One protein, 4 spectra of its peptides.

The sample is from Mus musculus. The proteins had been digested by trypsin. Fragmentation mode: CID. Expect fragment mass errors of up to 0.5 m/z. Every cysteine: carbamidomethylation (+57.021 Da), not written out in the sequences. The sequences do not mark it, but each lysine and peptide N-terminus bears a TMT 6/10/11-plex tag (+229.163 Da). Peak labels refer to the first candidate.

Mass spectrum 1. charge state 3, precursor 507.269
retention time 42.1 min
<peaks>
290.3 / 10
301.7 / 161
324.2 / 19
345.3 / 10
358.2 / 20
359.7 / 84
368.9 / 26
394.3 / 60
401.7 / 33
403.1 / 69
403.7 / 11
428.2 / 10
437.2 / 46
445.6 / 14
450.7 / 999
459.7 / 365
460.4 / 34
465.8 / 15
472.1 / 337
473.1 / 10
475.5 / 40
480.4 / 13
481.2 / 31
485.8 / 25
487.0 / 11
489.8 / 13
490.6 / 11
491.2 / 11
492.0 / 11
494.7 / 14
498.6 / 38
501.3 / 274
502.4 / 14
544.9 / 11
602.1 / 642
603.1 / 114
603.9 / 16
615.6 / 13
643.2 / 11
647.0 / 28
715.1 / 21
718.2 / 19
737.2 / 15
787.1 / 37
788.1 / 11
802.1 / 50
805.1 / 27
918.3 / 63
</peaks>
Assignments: y(5) (602.1), y(5)++ (301.7), y(6) +L (715.1), y(7) +S (802.1), y(7)++ (401.7), y(8)++ +A (437.2), b(5) (647.0), b(6)++ +A (359.7), b(7) +S (805.1), b(7)++ (403.1), b(8) +L (918.3), b(8)++ (459.7), b(8)-H2O++ (450.7), p-H2O+++ (501.3), y(5) isotope (603.1)
Ranking:
1) SSGSVASLPQSDR - 99%

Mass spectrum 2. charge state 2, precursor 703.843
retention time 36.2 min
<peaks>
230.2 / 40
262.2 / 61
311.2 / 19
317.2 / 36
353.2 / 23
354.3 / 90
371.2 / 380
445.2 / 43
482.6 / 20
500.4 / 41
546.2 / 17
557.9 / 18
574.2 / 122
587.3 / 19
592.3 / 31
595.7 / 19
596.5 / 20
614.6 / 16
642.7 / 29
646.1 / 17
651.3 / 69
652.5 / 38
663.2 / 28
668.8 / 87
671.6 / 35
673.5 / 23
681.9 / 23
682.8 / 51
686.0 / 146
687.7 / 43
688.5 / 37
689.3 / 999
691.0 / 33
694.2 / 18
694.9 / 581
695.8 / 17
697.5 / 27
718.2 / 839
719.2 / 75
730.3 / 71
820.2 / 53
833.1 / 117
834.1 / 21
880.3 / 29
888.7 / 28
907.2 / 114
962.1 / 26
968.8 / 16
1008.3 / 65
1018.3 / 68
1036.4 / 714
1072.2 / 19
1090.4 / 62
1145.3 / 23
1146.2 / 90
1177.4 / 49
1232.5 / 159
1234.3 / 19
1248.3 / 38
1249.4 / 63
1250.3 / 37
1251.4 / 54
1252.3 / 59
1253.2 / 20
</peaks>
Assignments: y(3) +PVR (371.2), y(4) +E (500.4), y(6) +MS (718.2), y(7) +D (833.1), y(9) +QE (1090.4), b(1) +S (317.2), b(2) +Q (445.2), b(3) +E (574.2), b(4) +D (689.3), b(5) +M (820.2), b(6) +S (907.2), b(7) +E (1036.4), b(9) +PV (1232.5), y(3)-H2O (353.2), y(3)-NH3 (354.3), b(7)-H2O (1018.3), a(3) (546.2), a(7) (1008.3), p-H2O++ (694.9), y(6) isotope (719.2), y(7) isotope (834.1)
Ranking:
1) SQEDMSEPVR - 99%

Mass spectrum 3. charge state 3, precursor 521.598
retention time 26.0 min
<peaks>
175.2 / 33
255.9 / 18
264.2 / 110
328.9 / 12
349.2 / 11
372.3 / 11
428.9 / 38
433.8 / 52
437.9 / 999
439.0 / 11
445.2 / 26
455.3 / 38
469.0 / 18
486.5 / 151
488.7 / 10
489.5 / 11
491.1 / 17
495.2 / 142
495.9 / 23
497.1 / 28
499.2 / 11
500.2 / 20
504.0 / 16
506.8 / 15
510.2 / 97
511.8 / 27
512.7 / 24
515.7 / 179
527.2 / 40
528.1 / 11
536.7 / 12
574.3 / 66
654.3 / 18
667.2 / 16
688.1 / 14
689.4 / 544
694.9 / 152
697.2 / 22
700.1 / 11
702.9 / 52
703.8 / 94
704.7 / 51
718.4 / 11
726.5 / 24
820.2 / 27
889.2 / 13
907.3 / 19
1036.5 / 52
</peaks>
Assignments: y(1) +R (175.2), y(4) +PVR (527.2), y(4)++ (264.2), y(7)++ +MSE (437.9), y(8)++ +D (495.2), b(3) +SQE (574.3), b(4) +D (689.4), b(5) +M (820.2), b(7) +SE (1036.5), b(10)++ +PVR (694.9), y(6)-NH3 (726.5), y(7)-H2O++ (428.9), y(8)-H2O++ (486.5), p-H2O+++ (515.7), y(4) isotope (528.1)
Ranking:
1) SQEDMSEPVRR - 99%

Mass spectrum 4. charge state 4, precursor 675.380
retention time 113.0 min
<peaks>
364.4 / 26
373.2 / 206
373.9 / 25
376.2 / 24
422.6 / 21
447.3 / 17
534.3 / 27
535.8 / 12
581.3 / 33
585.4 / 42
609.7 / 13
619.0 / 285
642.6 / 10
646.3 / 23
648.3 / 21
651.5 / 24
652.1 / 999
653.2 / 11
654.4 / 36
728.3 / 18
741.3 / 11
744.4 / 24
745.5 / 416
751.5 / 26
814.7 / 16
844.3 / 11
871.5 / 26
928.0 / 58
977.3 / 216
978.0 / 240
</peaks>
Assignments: y(1) +K (376.2), y(2) +A (447.3), y(3) +S (534.3), y(4) +N (648.3), y(5) +P (745.5), y(5)++ (373.2), b(9)++ (585.4), b(15)++ (928.0), b(16)++ +V (978.0)
Ranking:
1) FDHGAEAIVPTLFNLVPNSAK - 99%

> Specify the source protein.
CLIP-associating protein 2 (Clasp2, Q8BRT1).

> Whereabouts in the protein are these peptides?
FDHGAEAIVPTLFNLVPNSAK (177-197), SSGSVASLPQSDR (316-328), SQEDMSEPVR (947-956), SQEDMSEPVRR (947-957).

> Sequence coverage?
The peptides include 45 of the 1286 residues of the protein (3%).